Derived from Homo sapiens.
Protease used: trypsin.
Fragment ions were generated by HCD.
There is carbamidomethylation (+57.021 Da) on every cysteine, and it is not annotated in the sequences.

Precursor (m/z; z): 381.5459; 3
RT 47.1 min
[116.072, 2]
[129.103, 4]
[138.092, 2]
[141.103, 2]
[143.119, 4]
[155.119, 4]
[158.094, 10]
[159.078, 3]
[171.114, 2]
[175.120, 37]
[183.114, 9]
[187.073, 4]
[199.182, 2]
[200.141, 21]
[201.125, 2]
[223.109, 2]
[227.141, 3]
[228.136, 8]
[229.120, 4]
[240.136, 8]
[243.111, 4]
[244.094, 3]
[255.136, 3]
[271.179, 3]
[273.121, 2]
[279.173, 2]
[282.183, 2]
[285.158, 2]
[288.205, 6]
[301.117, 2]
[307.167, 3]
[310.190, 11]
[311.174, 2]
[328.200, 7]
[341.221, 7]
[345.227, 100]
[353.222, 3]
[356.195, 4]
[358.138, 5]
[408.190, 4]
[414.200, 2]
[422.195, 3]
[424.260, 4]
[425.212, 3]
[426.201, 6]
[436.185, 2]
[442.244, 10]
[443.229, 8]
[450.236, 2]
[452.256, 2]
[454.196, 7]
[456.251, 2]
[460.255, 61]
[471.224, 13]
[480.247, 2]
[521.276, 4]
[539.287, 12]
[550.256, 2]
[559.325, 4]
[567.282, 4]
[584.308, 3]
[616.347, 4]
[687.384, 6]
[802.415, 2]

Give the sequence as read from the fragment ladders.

From precursor m/z 381.5459 and charge 3+, the neutral mass comes to 1141.616 Da.

y ions, from the C-terminus, starting at water plus a proton (19.018):
y1 175.120: +156.102 = R
y2 288.205: +113.085 = L/I
y3 345.227: +57.022 = G
y4 460.255: +115.028 = D
y5 559.325: +99.070 = V
y6 616.347: +57.022 = G
y7 687.384: +71.037 = A
y8 802.415: +115.031 = D
Last y ion to whole peptide (MH+): 340.21 = residues left unassigned

Stepping through the b ions from the N-terminus, beginning from a proton (1.007):
b2 228.136: +227.129 = perhaps A + R, or L/I + N, or Q + V (order unknown)
b3 341.221: +113.085 = L/I
b4 456.251: +115.030 = D
b? 584.308: +128.057 = perhaps Q, or A + G (order unknown)

From these steps alone: <227.129>LDAGVDGLR. I and L are not distinguished.

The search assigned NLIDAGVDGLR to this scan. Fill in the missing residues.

Gap 227.129 -> NL (227.127)
Whole peptide: calculated 1141.609 Da, measured 1141.616.

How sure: confident
Labelled peaks: y3 at 345.227; y4 at 460.255; y1 at 175.120; a2 at 200.141; y4-H2O at 442.244; y1-NH3 at 158.094; b2 at 228.136; y4-NH3 at 443.229; b3 at 341.221; y3-NH3 at 328.200; y2 at 288.205; y7 at 687.384; int(GL-CO) at 143.119; y6 at 616.347; y5 at 559.325; int(ID) at 229.120; b6-NH3 at 567.282; int(DA) at 187.073; b6 at 584.308; int(DAG) at 244.094; int(DA-CO) at 159.078; y2-NH3 at 271.179; y8 at 802.415; b4 at 456.251; int(ID-CO) at 201.125; int(GL) at 171.114